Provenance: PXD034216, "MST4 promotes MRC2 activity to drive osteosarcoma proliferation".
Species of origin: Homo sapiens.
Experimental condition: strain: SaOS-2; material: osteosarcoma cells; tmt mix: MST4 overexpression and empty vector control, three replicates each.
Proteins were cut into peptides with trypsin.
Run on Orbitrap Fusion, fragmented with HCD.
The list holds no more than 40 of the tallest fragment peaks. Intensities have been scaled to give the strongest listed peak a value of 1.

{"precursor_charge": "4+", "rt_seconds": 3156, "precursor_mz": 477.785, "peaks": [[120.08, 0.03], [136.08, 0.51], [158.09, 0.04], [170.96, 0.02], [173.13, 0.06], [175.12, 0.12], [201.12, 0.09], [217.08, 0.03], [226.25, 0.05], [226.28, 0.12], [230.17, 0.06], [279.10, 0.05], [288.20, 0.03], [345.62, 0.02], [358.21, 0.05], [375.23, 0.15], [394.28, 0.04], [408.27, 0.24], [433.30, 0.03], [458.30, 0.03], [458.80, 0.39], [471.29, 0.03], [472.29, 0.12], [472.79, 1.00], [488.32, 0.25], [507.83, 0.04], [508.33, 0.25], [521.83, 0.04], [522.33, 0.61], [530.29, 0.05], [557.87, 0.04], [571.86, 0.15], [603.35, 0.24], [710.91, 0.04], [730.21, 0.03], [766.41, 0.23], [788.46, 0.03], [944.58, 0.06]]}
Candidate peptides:
1. (+229.16)-K(+229.16)VEEVVYDLSIR	0.99
Modifications: a TMT 6/10/11-plex tag on the N-terminus and a TMT 6/10/11-plex tag on K1 | Bond coverage: 9 of 11 | Source protein: Translin (TSN, Q15631) | Protein's organism: Homo sapiens | Residues whose order the peaks leave open: K1-E3
Matched peaks: y1+ 175.12 | y2+ 288.20 | y3+ 375.23 | y4+ 488.32 | y5+ 603.35 | y6+ 766.41 | b3++ 408.27 | b4+ 944.58 | b4++ 472.79 | b5++ 522.33 | b6++ 571.86 | b8++ 710.91 | y1-NH3+ 158.09 | y3-NH3+ 358.21 | y4-NH3+ 471.29 | internal LS-CO 173.13 | internal LS 201.12 | internal YD 279.10 | immonium Y 136.08 | tag ion 230.17